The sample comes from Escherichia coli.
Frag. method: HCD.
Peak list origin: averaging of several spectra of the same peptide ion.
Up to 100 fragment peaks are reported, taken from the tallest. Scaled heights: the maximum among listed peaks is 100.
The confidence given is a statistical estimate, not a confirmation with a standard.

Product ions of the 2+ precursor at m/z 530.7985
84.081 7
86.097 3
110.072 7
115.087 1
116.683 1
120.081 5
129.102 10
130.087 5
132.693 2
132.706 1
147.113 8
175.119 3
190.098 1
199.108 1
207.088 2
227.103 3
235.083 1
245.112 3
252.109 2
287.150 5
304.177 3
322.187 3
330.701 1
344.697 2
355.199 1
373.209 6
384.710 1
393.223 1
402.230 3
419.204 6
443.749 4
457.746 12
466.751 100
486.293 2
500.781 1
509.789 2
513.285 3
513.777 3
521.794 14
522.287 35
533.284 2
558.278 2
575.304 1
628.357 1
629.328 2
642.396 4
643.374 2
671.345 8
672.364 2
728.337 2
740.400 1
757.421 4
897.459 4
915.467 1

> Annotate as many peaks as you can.
84.081  immonium K-NH3
86.097  immonium L/I
120.081  immonium F
129.102  y1-H2O
130.087  y1-NH3
147.113  y1
199.108  PE-CO internal
227.103  PE internal
287.150  b2-NH3
304.177  b2
344.697  b5++
355.199  y3-H2O
373.209  y3
384.710  b6-NH3++
393.223  b6++
419.204  b3
457.746  b7++
486.293  y4
521.794  prec-H2O++
522.287  prec-NH3++
558.278  b4-NH3
575.304  b4
642.396  y5
740.400  y6-NH3
757.421  y6
897.459  b7-NH3

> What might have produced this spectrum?
FRDRLPEK
How sure: 99%
Alternative assignments: none found